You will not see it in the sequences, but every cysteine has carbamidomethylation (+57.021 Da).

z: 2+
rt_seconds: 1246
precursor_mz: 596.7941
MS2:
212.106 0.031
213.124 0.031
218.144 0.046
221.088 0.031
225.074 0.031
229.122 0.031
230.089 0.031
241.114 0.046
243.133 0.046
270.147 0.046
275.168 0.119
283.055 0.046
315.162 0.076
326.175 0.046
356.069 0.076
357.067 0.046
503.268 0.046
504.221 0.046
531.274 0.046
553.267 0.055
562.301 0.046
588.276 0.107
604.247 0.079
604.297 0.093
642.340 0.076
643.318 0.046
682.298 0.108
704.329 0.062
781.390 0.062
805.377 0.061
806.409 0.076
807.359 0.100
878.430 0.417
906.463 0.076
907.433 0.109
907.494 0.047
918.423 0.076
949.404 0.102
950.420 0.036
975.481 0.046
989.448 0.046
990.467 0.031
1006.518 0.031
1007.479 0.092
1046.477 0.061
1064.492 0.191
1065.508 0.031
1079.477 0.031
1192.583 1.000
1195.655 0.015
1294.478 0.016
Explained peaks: 275.168 y3+ +GAK, 553.267 y5+ +YD, 682.298 y6+ +E, 878.430 y8+ +PV, 1007.479 y9+ +E, 1064.492 y10+ +G, 315.162 b3+ +KGE, 918.423 b8+, 1046.477 b10+ +GA, 989.448 y9-H2O+, 588.276 precursor-NH3++, 1192.583 precursor+
Shortlist:
1. KGEPVEYDGAK - secure, 99%
PTMs: none; Formula: C52H81N13O19; Theoretical neutral mass: 1191.5772 Da; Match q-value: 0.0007

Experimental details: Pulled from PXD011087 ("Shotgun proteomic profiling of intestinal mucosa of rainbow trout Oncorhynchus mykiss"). Sample origin: Oncorhynchus mykiss. Proteins were subjected to digestion with trypsin. Mass spectrometer used: TripleTOF 5600.